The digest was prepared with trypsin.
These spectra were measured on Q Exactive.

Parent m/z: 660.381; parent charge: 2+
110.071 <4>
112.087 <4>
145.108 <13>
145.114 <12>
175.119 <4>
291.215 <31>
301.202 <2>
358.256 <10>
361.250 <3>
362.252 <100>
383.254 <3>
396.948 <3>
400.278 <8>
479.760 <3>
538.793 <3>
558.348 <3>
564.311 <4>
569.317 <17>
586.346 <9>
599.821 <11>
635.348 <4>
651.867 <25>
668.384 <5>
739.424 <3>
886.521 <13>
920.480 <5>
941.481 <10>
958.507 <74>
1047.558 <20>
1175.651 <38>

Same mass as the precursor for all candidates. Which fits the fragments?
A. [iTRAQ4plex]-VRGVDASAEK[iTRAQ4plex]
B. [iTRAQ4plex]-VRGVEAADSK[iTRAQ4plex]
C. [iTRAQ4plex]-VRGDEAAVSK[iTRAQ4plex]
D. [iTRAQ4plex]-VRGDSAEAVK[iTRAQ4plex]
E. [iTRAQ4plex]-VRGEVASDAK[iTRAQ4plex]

[iTRAQ4plex]-VRGEVASDAK[iTRAQ4plex] (E). Tally of matched b and y ions: 4 for A, 6 for B, 4 for C, 4 for D and 10 for E.

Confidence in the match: very strong, 99%
Ions assigned: 112.087 is immonium R-NH3; 145.108 is cleaved tag; 291.215 is y1; 362.252 is y2; 383.254 is b2-NH3; 400.278 is b2; 479.760 is b8²⁺; 538.793 is y9²⁺; 558.348 is a4; 564.311 is y4; 569.317 is b4-NH3; 586.346 is b4; 635.348 is y5; 651.867 is prec-NH3²⁺; 668.384 is b5-NH3; 739.424 is b6-NH3; 920.480 is y8; 941.481 is b8-NH3; 958.507 is b8